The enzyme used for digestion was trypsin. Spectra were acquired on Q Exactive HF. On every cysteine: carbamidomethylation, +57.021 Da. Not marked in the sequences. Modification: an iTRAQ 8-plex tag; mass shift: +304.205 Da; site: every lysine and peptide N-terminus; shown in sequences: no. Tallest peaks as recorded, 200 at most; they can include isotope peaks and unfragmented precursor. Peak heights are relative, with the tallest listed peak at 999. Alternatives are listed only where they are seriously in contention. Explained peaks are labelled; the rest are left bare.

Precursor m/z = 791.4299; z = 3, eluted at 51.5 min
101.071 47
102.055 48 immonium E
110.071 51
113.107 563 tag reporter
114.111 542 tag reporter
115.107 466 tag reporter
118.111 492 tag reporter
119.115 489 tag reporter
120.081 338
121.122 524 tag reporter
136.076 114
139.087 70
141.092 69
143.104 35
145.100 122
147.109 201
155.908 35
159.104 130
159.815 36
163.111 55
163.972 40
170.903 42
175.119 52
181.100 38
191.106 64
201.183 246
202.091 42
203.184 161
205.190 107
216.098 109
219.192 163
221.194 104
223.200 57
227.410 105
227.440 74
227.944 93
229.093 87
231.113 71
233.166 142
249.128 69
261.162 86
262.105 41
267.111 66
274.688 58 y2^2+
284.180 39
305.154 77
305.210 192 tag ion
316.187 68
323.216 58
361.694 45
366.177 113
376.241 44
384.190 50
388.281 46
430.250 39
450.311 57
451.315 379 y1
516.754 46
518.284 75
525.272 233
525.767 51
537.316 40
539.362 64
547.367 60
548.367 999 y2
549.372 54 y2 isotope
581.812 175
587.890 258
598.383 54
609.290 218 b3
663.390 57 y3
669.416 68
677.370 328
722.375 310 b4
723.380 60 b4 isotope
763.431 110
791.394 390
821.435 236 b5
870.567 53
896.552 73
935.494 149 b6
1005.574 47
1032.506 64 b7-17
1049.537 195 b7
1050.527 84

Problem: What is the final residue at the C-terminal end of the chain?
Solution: K, that is, lysine.

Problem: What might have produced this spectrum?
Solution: SGCIVNNLAEFTVDPK
Est. probability: 99%

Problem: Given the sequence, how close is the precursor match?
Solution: Theoretical m/z 791.4295; mass error +0.5 ppm.

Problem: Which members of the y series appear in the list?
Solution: y1, y2 and y3.